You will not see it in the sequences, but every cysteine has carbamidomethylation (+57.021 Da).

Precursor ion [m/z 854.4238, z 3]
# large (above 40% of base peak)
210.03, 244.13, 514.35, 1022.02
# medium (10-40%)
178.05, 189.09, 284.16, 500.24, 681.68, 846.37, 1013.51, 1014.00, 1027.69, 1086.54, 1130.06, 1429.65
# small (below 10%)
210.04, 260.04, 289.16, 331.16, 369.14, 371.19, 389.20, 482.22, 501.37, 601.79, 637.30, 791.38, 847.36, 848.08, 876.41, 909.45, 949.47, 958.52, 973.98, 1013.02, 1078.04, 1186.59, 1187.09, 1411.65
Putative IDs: {"STLSEPQNNSAEGNSHKYDILKK with an M+1 precursor": "90%"}
Mods: none
Elemental formula: C108H174N32O40
Theoretical neutral mass: 2559.2565 Da
Intensity explained: 41%
Backbone bonds with an ion: 6 of 22
Protein match: Zinc finger protein 302 (ZNF302, Q9NR11)
Taxon: Homo sapiens
Measured neutral mass: 2560.250 Da (M+1 peak)
Peak labels:
501.37 y4
909.45 y16^2
1022.02 y18^2
1086.54 y19^2
1130.06 y20^2
1186.59 y21^2
189.09 b2
389.20 b4
1013.02 y18-H2O^2
1013.51 y18-NH3^2
1078.04 y19-NH3^2
284.16 b3-H2O
371.19 b4-H2O
500.24 b5-H2O
848.08 precursor-H2O^3
1187.09 y21^2 iso1

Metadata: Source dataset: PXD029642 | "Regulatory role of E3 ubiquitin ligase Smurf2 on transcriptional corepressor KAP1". The sample was sourced from Homo sapiens. enzyme=trypsin. Fragment spectra were generated by HCD and measured on Q Exactive.